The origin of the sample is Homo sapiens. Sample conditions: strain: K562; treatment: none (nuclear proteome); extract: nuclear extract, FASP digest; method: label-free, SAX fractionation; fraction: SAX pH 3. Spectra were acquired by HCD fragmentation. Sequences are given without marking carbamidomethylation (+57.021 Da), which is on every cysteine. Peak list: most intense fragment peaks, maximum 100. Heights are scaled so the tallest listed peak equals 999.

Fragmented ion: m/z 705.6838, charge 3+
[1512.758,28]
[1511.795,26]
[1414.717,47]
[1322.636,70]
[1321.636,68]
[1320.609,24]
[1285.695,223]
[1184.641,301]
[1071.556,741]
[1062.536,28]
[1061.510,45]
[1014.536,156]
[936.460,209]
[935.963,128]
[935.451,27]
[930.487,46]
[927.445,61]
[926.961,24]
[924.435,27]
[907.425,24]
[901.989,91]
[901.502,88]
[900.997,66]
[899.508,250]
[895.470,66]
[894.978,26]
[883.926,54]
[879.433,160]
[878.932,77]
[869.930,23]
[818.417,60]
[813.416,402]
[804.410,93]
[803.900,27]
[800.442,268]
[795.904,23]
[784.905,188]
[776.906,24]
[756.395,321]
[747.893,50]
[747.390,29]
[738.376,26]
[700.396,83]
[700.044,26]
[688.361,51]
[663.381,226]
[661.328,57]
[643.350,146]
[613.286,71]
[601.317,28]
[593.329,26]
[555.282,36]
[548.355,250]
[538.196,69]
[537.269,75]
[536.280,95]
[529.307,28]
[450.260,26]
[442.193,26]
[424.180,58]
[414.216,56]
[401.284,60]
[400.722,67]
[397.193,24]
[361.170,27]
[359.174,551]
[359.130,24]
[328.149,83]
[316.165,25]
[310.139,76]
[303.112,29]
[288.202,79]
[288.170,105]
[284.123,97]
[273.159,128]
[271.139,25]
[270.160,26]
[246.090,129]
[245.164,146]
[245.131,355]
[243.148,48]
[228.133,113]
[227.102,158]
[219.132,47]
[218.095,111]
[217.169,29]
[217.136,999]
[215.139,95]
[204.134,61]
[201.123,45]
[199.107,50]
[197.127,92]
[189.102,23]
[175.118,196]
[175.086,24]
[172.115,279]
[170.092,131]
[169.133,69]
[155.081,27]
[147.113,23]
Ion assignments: y1 +R at 175.118, y2 +L at 288.202, y3 +L at 401.284, y4 +F at 548.355, y5 +D at 663.381, y6 +H at 800.442, y6^2 at 400.722, y7 +V at 899.508, y7^2 at 450.260, y8 +D at 1014.536, y9 +G at 1071.556, y9^2 at 536.280, y10 +L at 1184.641, y11 +T at 1285.695, y11^2 at 643.350, y12 +E at 1414.717, y13 +P at 1511.795, y13^2 at 756.395, y14^2 +G at 784.905, y15^2 +G at 813.416, y16^2 +M at 878.932, y17^2 +N at 935.963, b2 +ML at 245.131, b3 +N at 359.174, y13-H2O^2 at 747.390, y15-H2O^2 at 804.410, y16-H2O^2 at 869.930, y17-H2O^2 at 926.961, y17-NH3^2 at 927.445, a2 at 217.136, GP internal at 155.081, TL-H2O internal at 197.127, PE-CO internal at 199.107, TL internal at 215.139, NM-CO internal at 218.095, PE internal at 227.102, LN internal at 228.133, NM internal at 246.090, GPE internal at 284.123, NMG internal at 303.112, PET-H2O internal at 310.139, PET internal at 328.149, y13-H2O^2 13C at 747.893, y16^2 13C at 879.433, y17^2 13C at 936.460
Peptide: MLNMGGPETLGDVHDFLLR (99%)
Modified residues: none
Theoretical neutral mass: 2114.0289 Da
Precursor mass error: +0.3 ppm
Backbone bonds with an ion: 17 of 18
Protein match: Ferrochelatase, mitochondrial (FECH, P22830)
Protein's organism: Homo sapiens
Residues the ladder does not order: M1-L2